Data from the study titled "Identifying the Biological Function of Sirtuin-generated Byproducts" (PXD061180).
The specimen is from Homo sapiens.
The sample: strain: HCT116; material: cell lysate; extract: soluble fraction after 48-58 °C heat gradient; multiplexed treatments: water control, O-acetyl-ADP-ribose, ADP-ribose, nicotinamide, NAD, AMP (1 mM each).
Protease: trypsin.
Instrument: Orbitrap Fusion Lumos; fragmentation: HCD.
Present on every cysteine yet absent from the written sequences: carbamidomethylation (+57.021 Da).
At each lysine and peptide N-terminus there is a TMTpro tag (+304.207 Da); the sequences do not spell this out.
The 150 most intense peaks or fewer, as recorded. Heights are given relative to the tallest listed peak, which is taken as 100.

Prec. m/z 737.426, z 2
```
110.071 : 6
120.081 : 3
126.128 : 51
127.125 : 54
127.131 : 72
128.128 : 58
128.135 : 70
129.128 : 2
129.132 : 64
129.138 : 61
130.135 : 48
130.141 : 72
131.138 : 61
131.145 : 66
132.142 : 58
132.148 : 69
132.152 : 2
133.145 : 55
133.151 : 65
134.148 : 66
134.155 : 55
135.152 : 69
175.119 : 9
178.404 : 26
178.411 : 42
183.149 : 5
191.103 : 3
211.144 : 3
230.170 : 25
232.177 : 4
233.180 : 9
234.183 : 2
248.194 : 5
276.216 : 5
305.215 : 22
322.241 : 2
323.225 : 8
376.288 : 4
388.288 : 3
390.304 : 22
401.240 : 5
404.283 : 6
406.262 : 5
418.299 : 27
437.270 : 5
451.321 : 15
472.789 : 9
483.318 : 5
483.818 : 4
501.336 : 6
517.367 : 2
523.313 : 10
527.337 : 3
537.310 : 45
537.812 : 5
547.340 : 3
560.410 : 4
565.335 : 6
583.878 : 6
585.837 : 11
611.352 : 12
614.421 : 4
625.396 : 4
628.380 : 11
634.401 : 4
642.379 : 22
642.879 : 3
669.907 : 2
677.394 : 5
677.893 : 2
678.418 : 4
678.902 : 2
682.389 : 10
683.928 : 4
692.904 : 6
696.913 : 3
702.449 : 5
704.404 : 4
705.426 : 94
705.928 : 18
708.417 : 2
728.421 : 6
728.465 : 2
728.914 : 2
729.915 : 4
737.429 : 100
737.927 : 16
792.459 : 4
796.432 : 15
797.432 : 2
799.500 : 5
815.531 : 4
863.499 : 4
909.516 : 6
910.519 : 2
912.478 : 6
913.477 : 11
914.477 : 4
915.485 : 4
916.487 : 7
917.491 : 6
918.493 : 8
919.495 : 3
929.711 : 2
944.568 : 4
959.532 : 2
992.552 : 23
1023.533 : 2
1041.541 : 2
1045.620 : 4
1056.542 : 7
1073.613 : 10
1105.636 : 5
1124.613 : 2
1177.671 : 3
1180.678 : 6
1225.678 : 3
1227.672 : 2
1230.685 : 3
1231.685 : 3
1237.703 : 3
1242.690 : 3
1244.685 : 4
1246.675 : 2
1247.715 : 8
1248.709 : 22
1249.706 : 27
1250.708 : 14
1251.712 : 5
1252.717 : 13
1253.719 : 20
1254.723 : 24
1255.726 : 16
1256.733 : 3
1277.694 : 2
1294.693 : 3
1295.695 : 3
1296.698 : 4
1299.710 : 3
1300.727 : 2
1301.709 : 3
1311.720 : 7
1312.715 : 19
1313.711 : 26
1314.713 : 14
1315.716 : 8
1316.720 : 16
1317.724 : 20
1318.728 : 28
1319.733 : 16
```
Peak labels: y1 at 451.321 | y2 at 611.352 | y3 at 682.389 | y4 at 796.432 | y5 at 909.516 | y6 at 1056.542 | b1 at 418.299 | b2 at 565.335 | b3 at 678.418 | b4 at 792.459 | b5 at 863.499 | b6 at 1023.533 | y6-CH4SO at 992.552 | b2-CH4SO at 501.336 | b3-CH4SO at 614.421 | b4-CH4SO at 728.465 | b5-CH4SO at 799.500 | b6-CH4SO at 959.532 | a1 at 390.304 | p-CH4SO 2+ at 705.426 | p-H2O 2+ at 728.421 | p 2+ at 737.429 | whole tag at 305.215 | reporter ion at 126.128 | reporter ion at 127.125 | reporter ion at 127.131 | reporter ion at 128.128 | reporter ion at 128.135 | reporter ion at 129.128 | reporter ion at 129.132 | reporter ion at 129.138 | reporter ion at 130.135 | reporter ion at 130.141 | reporter ion at 131.138 | reporter ion at 131.145 | reporter ion at 132.142 | reporter ion at 132.148 | reporter ion at 132.152 | reporter ion at 133.145 | reporter ion at 133.151 | reporter ion at 134.148 | reporter ion at 134.155 | reporter ion at 135.152 | p-CH4SO 2+ M+1 at 705.928 | p 2+ M+1 at 737.927 | y4 M+1 at 797.432 | y5 M+1 at 910.519
Proposed peptide: IM[Oxidation]INACK
Reliability: 0.85
Modified residues: oxidation on M2 | Molecular formula: C51[13C]14H114N12[15N]4O17S2 | Theoretical neutral mass: 1472.8340 Da | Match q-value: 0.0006 | Precursor neutral mass: 1472.837 Da | Cleavage: one end was not made by the enzyme | Order not shown by the fragments: none